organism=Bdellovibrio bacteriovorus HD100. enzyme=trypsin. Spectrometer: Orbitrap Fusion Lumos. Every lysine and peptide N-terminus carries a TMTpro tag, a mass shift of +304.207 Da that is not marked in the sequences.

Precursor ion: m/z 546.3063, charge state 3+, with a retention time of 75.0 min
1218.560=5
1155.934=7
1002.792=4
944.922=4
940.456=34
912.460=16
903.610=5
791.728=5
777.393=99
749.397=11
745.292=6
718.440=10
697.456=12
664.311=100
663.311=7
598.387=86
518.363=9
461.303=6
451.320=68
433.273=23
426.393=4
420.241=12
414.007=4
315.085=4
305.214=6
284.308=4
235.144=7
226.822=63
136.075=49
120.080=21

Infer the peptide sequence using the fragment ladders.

Charge 3+ and m/z 546.3063 put the neutral mass of the precursor at 1635.897 Da.

Start at 19.018 (water plus a proton) and follow the y series from the C-terminus:
y1 451.320: +432.302 = K(+304.21)
y2 598.387: +147.067 = F
y3 697.456: +99.069 = V
Taking the last y ion from MH+ leaves 939.45 = a gap, not read here

Here is the b series, read from the N-terminus and starting from a proton (1.007):
b1 420.241: +419.234 = D with the terminal +304.21
b3 664.311: +244.070 = possibly D + E, or M(+15.99) + P (order not shown)
b4 777.393: +113.082 = L/I
b5 940.456: +163.063 = Y
The whole peptide (MH+ - H2O) lies 678.44 above the last b ion, matching a gap, not read here

Putting the steps together: D[gap 244.070]LYVFK. This is not a full sequence. L = Leu or Ile.

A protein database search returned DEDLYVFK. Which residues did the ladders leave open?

- ED: calculated 244.070, observed 244.070
Whole peptide: calculated 1635.901 Da, measured 1635.897.

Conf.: 99%
Fragment annotation: 664.311 = b3, 777.393 = b4, 598.387 = y2, 451.320 = y1, 136.075 = imm(Y), 940.456 = b5, 120.080 = imm(F), 912.460 = a5, 697.456 = y3, 420.241 = b1, 749.397 = a4, 305.214 = cleaved tag